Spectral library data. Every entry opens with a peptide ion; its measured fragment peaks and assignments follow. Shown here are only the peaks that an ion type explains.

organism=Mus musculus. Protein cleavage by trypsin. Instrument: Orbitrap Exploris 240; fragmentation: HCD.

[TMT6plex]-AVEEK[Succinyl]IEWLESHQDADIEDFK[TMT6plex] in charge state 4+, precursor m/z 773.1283
110.070	25	imm. H
120.079	37	imm. F
159.089	39	imm. W
225.095	10	internal-SH
230.166	21	intact tag
266.121	9	internal-HQ
301.203	13	b1
376.270	88	y1
400.270	19	b2
523.336	100	y2
529.309	23	b3
564.792	7	b7++
630.358	10	a4
638.360	83	y3
657.832	15	b8++
658.349	35	b4
749.391	12	y4-H2O
767.403	63	y4
822.874	6	y12-H2O++
858.462	15	a5
868.448	7	b5-H2O
880.481	10	y5
886.458	59	b5
999.537	34	b6
1012.478	18	b14++
1105.507	25	b16++
1128.580	55	b7
1314.656	12	b8
Reliability: very likely, 90%

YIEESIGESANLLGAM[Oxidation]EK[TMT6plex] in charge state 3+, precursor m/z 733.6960
136.074	65	imm. Y
230.167	42	intact tag
249.156	53	a2
273.115	12	internal-SAN
277.150	18	b2
294.677	12	y3-CH4SO++
326.675	6	y3++
328.109	10	internal-EES-H2O
346.119	6	internal-EES
376.270	51	y1
406.192	8	b3
487.301	6	y2-H2O
505.310	41	y2
535.231	6	b4
588.346	28	y3-CH4SO
604.252	10	b5-H2O
652.344	19	y3
659.382	20	y4-CH4SO
716.402	100	y5-CH4SO
723.377	6	y4
780.399	43	y5
829.482	24	y6-CH4SO
893.481	11	y6
Reliability: near certain, 99%

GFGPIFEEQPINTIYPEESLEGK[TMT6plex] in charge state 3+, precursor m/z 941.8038
120.079	52	imm. F
136.074	46	imm. Y
155.079	10	internal-GP
183.146	38	internal-PI-CO
198.084	14	internal-NT-H2O
199.105	32	internal-PE-CO
211.141	14	internal-PI
216.095	11	internal-NT
227.099	53	internal-PE
230.166	62	intact tag
241.078	9	internal-EE-H2O
259.088	10	internal-EE
268.161	9	internal-GPI
277.114	9	internal-FE
325.182	20	internal-PIN
356.140	29	internal-PEE
376.270	43	y1
426.227	12	internal-PINT
433.291	100	y2
443.170	11	internal-PEES
444.252	11	a5
472.249	11	b5
544.320	9	y3-H2O
559.293	10	y8++
562.331	98	y3
619.314	8	b6
675.412	34	y4
744.345	14	internal-PIFEEQ
762.443	51	y5
891.484	35	y6
987.442	9	b9-H2O
1005.452	18	b9
1020.524	21	y7
1099.570	9	y8-H2O
1117.575	91	y8
1280.636	26	y9
Reliability: near certain, 99%